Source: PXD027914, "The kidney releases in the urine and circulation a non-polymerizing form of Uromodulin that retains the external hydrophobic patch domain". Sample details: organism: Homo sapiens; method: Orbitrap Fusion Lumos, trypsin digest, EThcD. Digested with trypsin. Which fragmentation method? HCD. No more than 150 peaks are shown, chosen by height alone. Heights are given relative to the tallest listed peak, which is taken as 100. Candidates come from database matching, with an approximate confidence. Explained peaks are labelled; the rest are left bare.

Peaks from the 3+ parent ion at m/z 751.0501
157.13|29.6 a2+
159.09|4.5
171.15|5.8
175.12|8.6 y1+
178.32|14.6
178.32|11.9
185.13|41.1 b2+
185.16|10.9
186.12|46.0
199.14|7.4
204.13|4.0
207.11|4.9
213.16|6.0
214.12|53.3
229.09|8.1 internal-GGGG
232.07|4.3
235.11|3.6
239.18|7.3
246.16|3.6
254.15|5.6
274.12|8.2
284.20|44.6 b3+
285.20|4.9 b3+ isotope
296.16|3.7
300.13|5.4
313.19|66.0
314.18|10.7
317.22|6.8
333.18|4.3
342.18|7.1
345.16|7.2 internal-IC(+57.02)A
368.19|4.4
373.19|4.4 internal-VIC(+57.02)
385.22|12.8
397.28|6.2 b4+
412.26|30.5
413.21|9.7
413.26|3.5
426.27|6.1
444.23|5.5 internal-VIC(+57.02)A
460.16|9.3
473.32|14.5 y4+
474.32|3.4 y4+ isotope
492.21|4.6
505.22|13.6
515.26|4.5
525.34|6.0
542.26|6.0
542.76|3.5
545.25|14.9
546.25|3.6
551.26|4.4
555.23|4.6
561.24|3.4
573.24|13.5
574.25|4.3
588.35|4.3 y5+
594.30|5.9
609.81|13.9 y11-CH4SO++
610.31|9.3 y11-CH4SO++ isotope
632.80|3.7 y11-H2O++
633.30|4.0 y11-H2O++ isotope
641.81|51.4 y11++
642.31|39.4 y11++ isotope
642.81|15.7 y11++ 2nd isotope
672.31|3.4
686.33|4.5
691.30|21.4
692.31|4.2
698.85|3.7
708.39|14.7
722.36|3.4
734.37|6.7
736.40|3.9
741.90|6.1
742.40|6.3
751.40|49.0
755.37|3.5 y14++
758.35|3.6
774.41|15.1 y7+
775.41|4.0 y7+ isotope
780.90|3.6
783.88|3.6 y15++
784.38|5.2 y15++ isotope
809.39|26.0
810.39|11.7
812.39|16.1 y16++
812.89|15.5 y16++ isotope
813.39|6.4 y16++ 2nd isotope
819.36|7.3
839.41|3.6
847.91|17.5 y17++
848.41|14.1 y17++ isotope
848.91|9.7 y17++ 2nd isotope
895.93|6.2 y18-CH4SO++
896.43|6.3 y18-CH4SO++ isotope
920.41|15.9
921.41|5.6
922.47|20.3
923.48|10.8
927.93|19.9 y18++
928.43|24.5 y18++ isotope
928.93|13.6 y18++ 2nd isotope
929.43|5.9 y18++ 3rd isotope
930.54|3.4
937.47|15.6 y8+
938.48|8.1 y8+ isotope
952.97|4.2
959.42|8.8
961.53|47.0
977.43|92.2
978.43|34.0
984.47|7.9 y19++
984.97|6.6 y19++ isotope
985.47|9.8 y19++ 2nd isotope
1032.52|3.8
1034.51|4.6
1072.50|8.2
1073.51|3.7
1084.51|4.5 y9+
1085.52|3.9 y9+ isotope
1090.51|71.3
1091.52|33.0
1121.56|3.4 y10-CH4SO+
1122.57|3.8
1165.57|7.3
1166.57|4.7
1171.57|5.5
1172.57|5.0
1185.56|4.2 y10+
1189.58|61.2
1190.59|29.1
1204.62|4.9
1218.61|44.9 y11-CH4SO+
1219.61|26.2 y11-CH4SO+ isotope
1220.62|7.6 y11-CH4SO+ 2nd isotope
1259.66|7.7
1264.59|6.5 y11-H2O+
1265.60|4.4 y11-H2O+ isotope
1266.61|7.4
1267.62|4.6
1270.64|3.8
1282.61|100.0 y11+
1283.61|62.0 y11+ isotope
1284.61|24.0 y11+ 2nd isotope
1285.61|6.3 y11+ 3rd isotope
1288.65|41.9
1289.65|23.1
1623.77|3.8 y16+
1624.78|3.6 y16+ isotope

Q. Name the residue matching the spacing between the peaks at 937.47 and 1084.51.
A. The spacing comes out at 147.04. That corresponds to methionine (M) with oxidation, residue mass 147.04.

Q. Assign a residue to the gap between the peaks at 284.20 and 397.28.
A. Observed difference: 113.08. Matching residue: leucine or isoleucine (L/I). Residue mass: 113.08.

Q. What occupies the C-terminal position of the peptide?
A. Arginine, R.

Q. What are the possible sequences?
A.
1) AIVIC(+57.02)AGGGGIPTM(+15.99)YGEDGKLR (fairly high, 90%)
Likely also present: NVVVLGTQWGDEGK [z=2] - y2+ 204.13, b2+ 214.12, b3+ 313.19, y3+ 333.18, b4+ 412.26, y5+ 505.22, b5+ 525.34, y6+ 691.30, y7+ 819.36, y8+ 920.41, y9+ 977.43, y10+ 1090.51, y11+ 1189.58, y12+ 1288.65